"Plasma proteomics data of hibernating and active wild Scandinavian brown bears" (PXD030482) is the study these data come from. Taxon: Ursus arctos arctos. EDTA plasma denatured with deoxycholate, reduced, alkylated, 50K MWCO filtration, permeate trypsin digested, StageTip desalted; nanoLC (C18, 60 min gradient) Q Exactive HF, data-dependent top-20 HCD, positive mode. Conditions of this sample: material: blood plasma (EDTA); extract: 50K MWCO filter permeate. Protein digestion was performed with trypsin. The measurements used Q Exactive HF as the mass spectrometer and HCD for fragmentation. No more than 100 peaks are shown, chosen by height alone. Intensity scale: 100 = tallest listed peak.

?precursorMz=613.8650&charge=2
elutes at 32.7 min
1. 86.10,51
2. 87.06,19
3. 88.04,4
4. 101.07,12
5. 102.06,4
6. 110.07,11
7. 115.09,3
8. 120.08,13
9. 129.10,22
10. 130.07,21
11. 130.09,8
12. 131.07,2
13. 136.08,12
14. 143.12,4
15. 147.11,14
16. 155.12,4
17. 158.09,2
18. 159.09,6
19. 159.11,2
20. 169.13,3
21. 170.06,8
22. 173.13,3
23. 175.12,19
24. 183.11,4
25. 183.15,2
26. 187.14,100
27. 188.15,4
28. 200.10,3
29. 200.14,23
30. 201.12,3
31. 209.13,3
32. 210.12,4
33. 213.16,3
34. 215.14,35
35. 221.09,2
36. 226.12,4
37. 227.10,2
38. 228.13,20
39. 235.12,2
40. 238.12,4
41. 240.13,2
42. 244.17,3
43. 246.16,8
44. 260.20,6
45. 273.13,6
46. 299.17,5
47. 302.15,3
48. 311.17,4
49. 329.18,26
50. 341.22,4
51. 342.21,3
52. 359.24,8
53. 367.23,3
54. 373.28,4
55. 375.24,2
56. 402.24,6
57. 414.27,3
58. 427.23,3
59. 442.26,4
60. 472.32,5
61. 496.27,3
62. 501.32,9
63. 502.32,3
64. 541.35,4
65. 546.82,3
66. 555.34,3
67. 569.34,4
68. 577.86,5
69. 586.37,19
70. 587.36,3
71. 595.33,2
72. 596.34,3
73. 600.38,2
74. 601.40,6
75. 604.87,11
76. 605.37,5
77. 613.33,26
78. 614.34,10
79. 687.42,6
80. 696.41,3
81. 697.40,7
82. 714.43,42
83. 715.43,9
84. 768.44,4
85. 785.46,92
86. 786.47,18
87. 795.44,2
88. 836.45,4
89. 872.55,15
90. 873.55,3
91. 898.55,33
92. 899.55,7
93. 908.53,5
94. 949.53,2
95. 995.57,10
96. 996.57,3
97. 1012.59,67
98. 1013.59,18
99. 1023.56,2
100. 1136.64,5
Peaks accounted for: y1 (175.12), y2 (246.16), y3 (359.24), y4 (472.32), y5 (586.37), y6 (714.43), y7 (785.46), y8 (898.55), y9 (1012.59), b2 (215.14), b3 (329.18), b4 (442.26), y1-NH3 (158.09), y3-NH3 (342.21), y5-NH3 (569.34), y6-NH3 (697.40), y7-NH3 (768.44), y9-NH3 (995.57), b3-H2O (311.17), a2 (187.14), a4 (414.27), internal AQ (200.10), internal LN-CO (200.14), internal LN (228.13), internal NLA (299.17), internal LNL (341.22), internal NLAQ (427.23), Imm-L/I (86.10), Imm-N (87.06), Imm-Q (101.07), a2 13C (188.15), y5 13C (587.36), y6 13C (715.43), y7 13C (786.47), y8 13C (899.55), y9-NH3 13C (996.57), y9 13C (1013.59)
Best match: TLNLAQNLLAR (99%)
Mods: none; Elemental formula: C53H95N17O16; Precursor mass error: +1.0 ppm; Bonds covered: 9 of 10; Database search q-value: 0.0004; Precursor neutral mass: 1225.715 Da